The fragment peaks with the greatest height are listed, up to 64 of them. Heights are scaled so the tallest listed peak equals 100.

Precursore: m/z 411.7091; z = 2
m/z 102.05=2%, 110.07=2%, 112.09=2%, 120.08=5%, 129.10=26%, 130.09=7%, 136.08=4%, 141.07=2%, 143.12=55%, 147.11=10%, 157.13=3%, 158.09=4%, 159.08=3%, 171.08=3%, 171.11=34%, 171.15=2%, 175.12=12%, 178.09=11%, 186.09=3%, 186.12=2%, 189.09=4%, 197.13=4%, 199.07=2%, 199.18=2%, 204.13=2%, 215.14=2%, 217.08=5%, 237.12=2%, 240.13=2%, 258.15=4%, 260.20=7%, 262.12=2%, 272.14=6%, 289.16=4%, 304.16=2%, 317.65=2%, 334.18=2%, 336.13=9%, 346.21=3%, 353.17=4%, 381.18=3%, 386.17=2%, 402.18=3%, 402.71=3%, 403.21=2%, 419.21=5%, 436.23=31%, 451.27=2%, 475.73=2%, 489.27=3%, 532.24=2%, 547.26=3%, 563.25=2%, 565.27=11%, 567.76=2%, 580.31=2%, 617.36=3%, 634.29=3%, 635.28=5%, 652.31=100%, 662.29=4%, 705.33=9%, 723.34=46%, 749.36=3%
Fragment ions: y1 (175.12), y2 (289.16), y3 (436.23), y4 (565.27), y5 (652.31), y6 (723.34), b2 (171.11), b3 (258.15), y1-NH3 (158.09), y2-NH3 (272.14), y3-NH3 (419.21), y4-H2O (547.26), y5-H2O (634.29), y5-NH3 (635.28), y5-H2O++ (317.65), y6-H2O (705.33), y6-H2O++ (353.17), b3-H2O (240.13), a2 (143.12), internal-AS-H2O (141.07), internal-AS (159.08), internal-SE-CO (189.09), internal-SE-H2O (199.07), internal-SE (217.08), internal-FN (262.12), Imm-E (102.05), Imm-R-NH3 (112.09), Imm-F (120.08)
Putative peptide: VASEFNR 99%
Modifications: none
Calculated monoisotopic mass: 821.4032 Da
Mass error: +0.6 ppm
Intensity explained: 72%
Bond coverage: 6 of 6
Stretches of unproven order: none

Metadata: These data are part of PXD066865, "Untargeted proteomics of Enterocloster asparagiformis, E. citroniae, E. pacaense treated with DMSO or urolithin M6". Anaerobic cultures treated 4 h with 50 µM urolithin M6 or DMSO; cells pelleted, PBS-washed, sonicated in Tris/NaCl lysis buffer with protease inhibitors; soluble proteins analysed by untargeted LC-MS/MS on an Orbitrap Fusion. Recorded for this sample: material: cell lysate; treatment: vehicle (DMSO); time: 4 h. The enzyme used for digestion was trypsin. Spectra from Orbitrap Fusion.